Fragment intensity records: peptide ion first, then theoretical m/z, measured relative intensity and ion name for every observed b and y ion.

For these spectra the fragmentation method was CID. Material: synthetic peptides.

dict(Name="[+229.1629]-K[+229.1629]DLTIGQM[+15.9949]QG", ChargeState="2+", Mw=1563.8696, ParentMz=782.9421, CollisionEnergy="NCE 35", productMz=[745.426, 702.455, 681.397, 607.879, 649.297, 1029.671, 916.587, 1214.751, 587.428, 515.339, 815.539, 351.133, 863.429, 1086.692, 536.213, 543.850, 978.456, 479.192, 1361.786], intensity=[999, 719, 669, 579, 480, 480, 270, 260, 220, 200, 180, 170, 160, 160, 100, 100, 40, 30, 30], ann=["b(9) 2+", "b(2)", "b(8) 2+", "b(7) 2+", "y(6)", "b(5)", "b(4)", "b(7)", "b(1)", "b(5) 2+", "b(3)", "y(3)", "y(8)", "b(6)", "y(5)", "b(6) 2+", "y(9)", "y(4)", "b(8)"])

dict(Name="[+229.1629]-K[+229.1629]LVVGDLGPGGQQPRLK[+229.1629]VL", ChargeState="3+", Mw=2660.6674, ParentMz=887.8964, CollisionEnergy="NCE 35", productMz=[796.496, 1070.697, 739.954, 799.581, 1038.130, 535.852, 587.428, 711.443, 700.512, 854.009, 932.054, 981.589, 701.512, 898.649, 1240.803, 588.428, 790.482, 954.666, 955.670, 592.394, 620.905, 697.942, 726.453, 857.613, 1183.781, 1216.259, 1591.984, 350.760, 400.294, 477.837, 634.406, 1082.725, 1267.805, 1421.879, 1478.901, 429.310, 605.895, 662.917, 669.431, 981.088, 1210.783, 1265.794], intensity=[999, 430, 140, 120, 110, 100, 90, 90, 80, 60, 60, 60, 50, 50, 50, 40, 40, 40, 40, 30, 30, 30, 30, 30, 30, 30, 30, 20, 20, 20, 20, 20, 20, 20, 20, 10, 10, 10, 10, 10, 10, 10], ann=["y(13) 2+", "b(6)", "y(12) 2+", "b(3)", "y(18) 2+", "b(6) 2+", "b(1)", "y(11) 2+", "b(2)", "y(14) 2+", "y(16) 2+", "y(17) 2+", "y(4)", "b(4)", "b(8)", "y(3)", "b(12) 2+", "y(6)", "b(5)", "b(7) 2+", "b(8) 2+", "b(10) 2+", "b(11) 2+", "y(5)", "b(7)", "b(17) 2+", "y(13)", "b(2) 2+", "b(3) 2+", "y(6) 2+", "y(9) 2+", "y(7)", "y(9)", "y(11)", "y(12)", "y(5) 2+", "y(8) 2+", "y(10) 2+", "b(9) 2+", "b(15) 2+", "y(8)", "b(18) 2+"])

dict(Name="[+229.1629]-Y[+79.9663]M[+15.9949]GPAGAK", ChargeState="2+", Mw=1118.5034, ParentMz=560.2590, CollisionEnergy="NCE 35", productMz=[973.405, 845.347, 275.171, 443.261, 677.257, 902.368, 500.283, 473.200, 218.150, 346.208, 620.235, 774.310, 222.134, 647.318, 250.645, 324.163, 173.608], intensity=[999, 909, 519, 509, 490, 470, 300, 280, 200, 170, 160, 160, 110, 80, 70, 30, 10], ann=["b(7)", "b(5)", "y(3)", "y(5)", "b(3)", "b(6)", "y(6)", "b(1)", "y(2)", "y(4)", "b(2)", "b(4)", "y(5) 2+", "y(7)", "y(6) 2+", "y(7) 2+", "y(4) 2+"])

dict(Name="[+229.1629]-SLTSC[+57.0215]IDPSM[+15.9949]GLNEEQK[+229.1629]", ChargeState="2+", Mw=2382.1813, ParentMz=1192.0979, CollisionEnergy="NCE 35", productMz=[1006.508, 1377.688, 891.481, 1046.568, 1492.715, 778.397, 376.276, 531.334, 876.462, 504.334, 618.366, 633.377, 989.547, 1103.560, 1507.733, 1879.861, 430.286, 762.419, 1280.635, 1605.799, 1750.819], intensity=[999, 642, 71, 59, 59, 48, 36, 36, 36, 24, 24, 24, 24, 24, 24, 24, 12, 12, 12, 12, 12], ann=["b(7)", "y(10)", "b(6)", "y(7)", "y(11)", "b(5)", "y(1)", "b(3)", "y(5)", "y(2)", "b(4)", "y(3)", "y(6)", "b(8)", "b(12)", "b(15)", "b(2)", "y(4)", "y(9)", "y(12)", "b(14)"])

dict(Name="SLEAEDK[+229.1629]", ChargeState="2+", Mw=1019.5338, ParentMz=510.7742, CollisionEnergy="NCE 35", productMz=[491.303, 691.382, 410.716, 620.345, 376.276, 401.203, 820.425, 201.123, 530.246, 330.166, 645.273, 467.258, 346.195], intensity=[999, 609, 599, 519, 450, 410, 400, 380, 320, 270, 220, 170, 50], ann=["y(2)", "y(4)", "y(5) 2+", "y(3)", "y(1)", "b(4)", "y(5)", "b(2)", "b(5)", "b(3)", "b(6)", "y(6) 2+", "y(4) 2+"])

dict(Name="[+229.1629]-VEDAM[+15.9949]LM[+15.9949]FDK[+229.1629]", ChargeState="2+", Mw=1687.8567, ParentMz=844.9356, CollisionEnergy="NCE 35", productMz=[573.308, 376.276, 1313.595, 1116.563, 458.281, 638.371, 644.345, 791.381, 785.406, 1231.590, 329.239, 904.465, 1051.500, 1360.633, 491.303, 898.491, 1045.526, 1198.569, 616.299], intensity=[999, 709, 480, 430, 140, 110, 110, 100, 90, 90, 80, 80, 60, 60, 50, 50, 40, 30, 20], ann=["b(3)", "y(1)", "b(9)", "y(7)", "b(2)", "y(3)", "b(4)", "b(5)", "y(4)", "y(8)", "b(1)", "b(6)", "b(7)", "y(9)", "y(2)", "y(5)", "y(6)", "b(8)", "y(8) 2+"])

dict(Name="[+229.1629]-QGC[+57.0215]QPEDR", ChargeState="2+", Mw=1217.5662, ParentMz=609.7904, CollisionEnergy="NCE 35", productMz=[1044.462, 703.339, 929.435, 290.146, 861.352, 516.241, 575.281, 358.229, 175.119, 415.250, 804.331, 644.300, 322.654, 800.392], intensity=[999, 789, 699, 410, 350, 260, 190, 160, 140, 90, 60, 40, 20, 10], ann=["b(7)", "b(4)", "b(6)", "y(2)", "y(7)", "y(4)", "b(3)", "b(1)", "y(1)", "b(2)", "y(6)", "y(5)", "y(5) 2+", "b(5)"])

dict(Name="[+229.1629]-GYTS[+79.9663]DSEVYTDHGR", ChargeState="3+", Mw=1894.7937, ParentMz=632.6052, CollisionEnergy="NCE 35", productMz=[585.274, 748.337, 589.757, 532.244, 424.206, 484.226, 861.348, 374.672, 847.406, 369.199, 833.328, 718.301, 1049.403, 551.303, 488.728, 920.360, 1148.471, 232.140, 293.141, 450.255, 723.780, 805.312, 832.838, 242.617, 673.256, 976.448], intensity=[999, 330, 190, 180, 130, 120, 120, 110, 110, 100, 100, 70, 70, 50, 40, 40, 30, 20, 20, 20, 20, 20, 20, 10, 10, 10], ann=["y(5)", "y(6)", "y(10) 2+", "y(9) 2+", "y(7) 2+", "y(4)", "b(13) 2+", "y(6) 2+", "y(7)", "y(3)", "b(5)", "b(4)", "b(7)", "b(3)", "y(8) 2+", "b(6)", "b(8)", "y(2)", "y(5) 2+", "b(2)", "y(12) 2+", "y(13) 2+", "b(12) 2+", "y(4) 2+", "y(11) 2+", "y(8)"])

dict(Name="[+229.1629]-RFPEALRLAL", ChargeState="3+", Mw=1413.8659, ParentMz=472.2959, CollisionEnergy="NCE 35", productMz=[656.445, 380.221, 630.393, 585.408, 193.639, 415.740, 882.541, 267.173, 386.271, 441.774, 785.488], intensity=[999, 777, 666, 444, 333, 222, 222, 111, 111, 111, 111], ann=["y(6)", "b(4) 2+", "b(3)", "y(5)", "b(1) 2+", "b(5) 2+", "y(8)", "b(2) 2+", "b(1)", "y(8) 2+", "y(7)"])

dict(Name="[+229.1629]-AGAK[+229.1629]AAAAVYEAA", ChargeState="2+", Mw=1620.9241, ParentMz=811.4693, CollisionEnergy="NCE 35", productMz=[731.427, 766.945, 585.374, 666.906, 535.840, 500.321, 694.341, 1169.741, 786.524, 999.635, 301.207, 429.266, 464.803, 857.561, 928.598, 1070.672, 1321.731, 552.266, 661.369, 632.859], intensity=[999, 789, 380, 310, 280, 140, 100, 50, 40, 40, 30, 30, 30, 30, 30, 30, 30, 20, 20, 10], ann=["b(11) 2+", "b(12) 2+", "b(9) 2+", "b(10) 2+", "b(8) 2+", "b(7) 2+", "y(7)", "b(9)", "b(4)", "b(7)", "b(1)", "b(3)", "b(6) 2+", "b(5)", "b(6)", "b(8)", "y(12)", "y(5)", "y(12) 2+", "y(11) 2+"])